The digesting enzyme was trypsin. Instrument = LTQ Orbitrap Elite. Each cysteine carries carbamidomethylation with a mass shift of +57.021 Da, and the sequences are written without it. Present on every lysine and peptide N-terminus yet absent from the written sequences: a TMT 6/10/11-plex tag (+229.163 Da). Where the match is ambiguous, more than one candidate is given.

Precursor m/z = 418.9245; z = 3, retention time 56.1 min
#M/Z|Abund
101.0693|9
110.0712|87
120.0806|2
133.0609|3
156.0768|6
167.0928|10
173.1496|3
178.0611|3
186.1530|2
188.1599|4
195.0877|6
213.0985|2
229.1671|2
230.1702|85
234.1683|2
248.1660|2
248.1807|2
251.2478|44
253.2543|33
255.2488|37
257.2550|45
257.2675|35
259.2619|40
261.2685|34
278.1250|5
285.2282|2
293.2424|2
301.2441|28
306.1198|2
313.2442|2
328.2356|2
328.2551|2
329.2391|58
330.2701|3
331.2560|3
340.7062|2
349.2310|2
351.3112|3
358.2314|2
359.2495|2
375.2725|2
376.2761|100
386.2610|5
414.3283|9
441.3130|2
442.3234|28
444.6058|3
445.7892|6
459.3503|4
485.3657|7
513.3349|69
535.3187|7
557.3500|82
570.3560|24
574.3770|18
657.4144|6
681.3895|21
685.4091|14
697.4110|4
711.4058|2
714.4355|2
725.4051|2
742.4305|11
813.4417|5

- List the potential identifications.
  1. VIDQGHK (99%)

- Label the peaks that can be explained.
  imm H = 110.0712; int GH-CO = 167.0928; int GH = 195.0877; whole tag = 230.1702; a1+ = 301.2441; b1+ = 329.2391; y1-NH3+ = 359.2495; y1+ = 376.2761; a2+ = 414.3283; b2+ = 442.3234; y2+ = 513.3349; b3+ = 557.3500; y3+ = 570.3560; a4+ = 657.4144; y4-NH3+ = 681.3895; b4+ = 685.4091; a5+ = 714.4355; b5-NH3+ = 725.4051; b5+ = 742.4305; y5+ = 813.4417